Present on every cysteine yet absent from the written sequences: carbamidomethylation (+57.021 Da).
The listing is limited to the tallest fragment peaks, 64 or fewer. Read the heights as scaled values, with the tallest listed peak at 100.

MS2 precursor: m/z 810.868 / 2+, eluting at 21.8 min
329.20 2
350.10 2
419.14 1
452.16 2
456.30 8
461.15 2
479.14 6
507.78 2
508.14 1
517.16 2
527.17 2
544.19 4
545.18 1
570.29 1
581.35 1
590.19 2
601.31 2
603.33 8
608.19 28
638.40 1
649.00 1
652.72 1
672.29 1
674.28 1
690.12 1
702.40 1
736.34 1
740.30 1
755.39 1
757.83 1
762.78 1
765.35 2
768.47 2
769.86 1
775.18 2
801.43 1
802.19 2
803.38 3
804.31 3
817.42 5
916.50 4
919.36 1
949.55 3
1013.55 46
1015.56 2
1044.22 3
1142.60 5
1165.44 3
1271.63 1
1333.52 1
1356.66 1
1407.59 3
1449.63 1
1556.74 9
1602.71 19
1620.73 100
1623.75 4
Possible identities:
1. M[Oxidation]SDEEPVDVM[Oxidation]PAIR	99%
Matched intensity: 73%
Bonds covered: 9 of 13
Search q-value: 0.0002
Observed mass: 1619.721 Da
Stretches of unproven order: M1-D3, P11-A12, I13-R14
Matched peaks:
  350.10 b_3
  456.30 y_4
  461.15 SDEE internal
  479.14 b_4
  544.19 b_5-CH4SO
  590.19 b_5-H2O
  603.33 y_5
  608.19 b_5
  638.40 y_6-CH4SO
  702.40 y_6
  804.31 b_7
  817.42 y_7
  916.50 y_8
  949.55 y_9-CH4SO
  1013.55 y_9
  1142.60 y_10
  1165.44 b_10
  1271.63 y_11
  1333.52 b_12
  1620.73 parent

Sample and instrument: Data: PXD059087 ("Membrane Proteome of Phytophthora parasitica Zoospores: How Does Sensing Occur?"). Sample organism: Phytophthora nicotianae. Experimental condition: material: zoospore flagella membrane fraction; time: zoospore stage; medium: V8 liquid medium, then 2% water agar for 7 days, zoospores released in water; extract: membrane-enriched (Mem-PER), SDS-PAGE gel band in-gel tryptic digest. Protein cleavage by trypsin. The instrument in this experiment was timsTOF Pro.